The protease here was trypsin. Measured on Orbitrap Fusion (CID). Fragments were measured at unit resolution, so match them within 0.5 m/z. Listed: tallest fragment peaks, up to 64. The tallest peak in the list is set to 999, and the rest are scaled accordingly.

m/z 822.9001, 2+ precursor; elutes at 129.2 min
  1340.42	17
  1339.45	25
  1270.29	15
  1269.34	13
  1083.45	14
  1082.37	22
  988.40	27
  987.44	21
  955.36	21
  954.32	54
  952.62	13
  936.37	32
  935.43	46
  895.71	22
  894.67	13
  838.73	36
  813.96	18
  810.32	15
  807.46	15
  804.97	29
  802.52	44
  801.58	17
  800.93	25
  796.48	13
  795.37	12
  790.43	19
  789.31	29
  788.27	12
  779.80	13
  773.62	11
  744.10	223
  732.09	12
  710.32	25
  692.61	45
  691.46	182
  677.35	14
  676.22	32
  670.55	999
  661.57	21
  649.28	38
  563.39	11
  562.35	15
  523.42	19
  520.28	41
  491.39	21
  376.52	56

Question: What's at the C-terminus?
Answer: Lysine (K).

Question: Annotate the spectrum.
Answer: 691.46 = y(4) | 935.43 = y(6) +DE | 1082.37 = y(7) +F | 1339.45 = y(9) +PC(+57.02) | 670.55 = y(9)++ | 744.10 = y(10)++ +F | 710.32 = b(6) | 954.32 = b(8) +DE | 802.52 = y(5)-H2O | 692.61 = y(4) iso1 | 955.36 = b(8) iso1 | 1083.45 = y(7) iso1 | 1340.42 = y(9) iso1

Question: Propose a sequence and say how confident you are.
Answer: SAFPC(+57.02)FDEPAFK(+229.16), high, 99%

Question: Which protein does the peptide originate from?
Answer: Leucyl-cystinyl aminopeptidase (Lnpep, Q8C129), residues 301 to 312.

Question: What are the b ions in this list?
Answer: b6 and b8.